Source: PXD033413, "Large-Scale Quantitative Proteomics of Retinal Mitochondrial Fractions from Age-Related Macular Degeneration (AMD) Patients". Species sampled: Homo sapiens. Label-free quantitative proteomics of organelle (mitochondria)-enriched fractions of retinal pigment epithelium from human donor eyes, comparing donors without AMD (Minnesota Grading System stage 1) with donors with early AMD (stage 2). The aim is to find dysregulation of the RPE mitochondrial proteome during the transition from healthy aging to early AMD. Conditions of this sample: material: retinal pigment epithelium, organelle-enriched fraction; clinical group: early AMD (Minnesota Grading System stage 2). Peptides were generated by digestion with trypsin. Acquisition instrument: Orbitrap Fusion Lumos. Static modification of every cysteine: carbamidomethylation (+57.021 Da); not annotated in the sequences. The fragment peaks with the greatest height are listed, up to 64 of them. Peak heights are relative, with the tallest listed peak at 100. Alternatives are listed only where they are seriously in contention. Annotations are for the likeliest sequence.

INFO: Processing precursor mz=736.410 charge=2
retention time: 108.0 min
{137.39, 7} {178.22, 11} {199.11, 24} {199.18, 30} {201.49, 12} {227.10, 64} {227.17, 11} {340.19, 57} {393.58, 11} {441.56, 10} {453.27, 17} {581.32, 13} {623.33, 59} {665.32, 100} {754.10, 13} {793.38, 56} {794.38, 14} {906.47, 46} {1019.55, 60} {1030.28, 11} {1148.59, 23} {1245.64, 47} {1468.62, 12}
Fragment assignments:
665.32: y5
793.38: y6 +Q
906.47: y7 +L
1019.55: y8 +L
1148.59: y9 +E
1245.64: y10 +P
623.33: y10(2+)
227.17: b2 +LL
453.27: b4 +PE
199.18: a2
199.11: int(PE-28)
227.10: int(PE)
340.19: int(LPE)
581.32: int(PELLQ)
Hits: {"LLPELLQPYTER": "99%"}
Mods: none
Molecular formula: C68H110N16O20
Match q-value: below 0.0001
Protein: Bifunctional coenzyme A synthase (COASY, Q13057)
Precursor neutral mass: 1470.805 Da
Residues the ladder does not order: P8-R12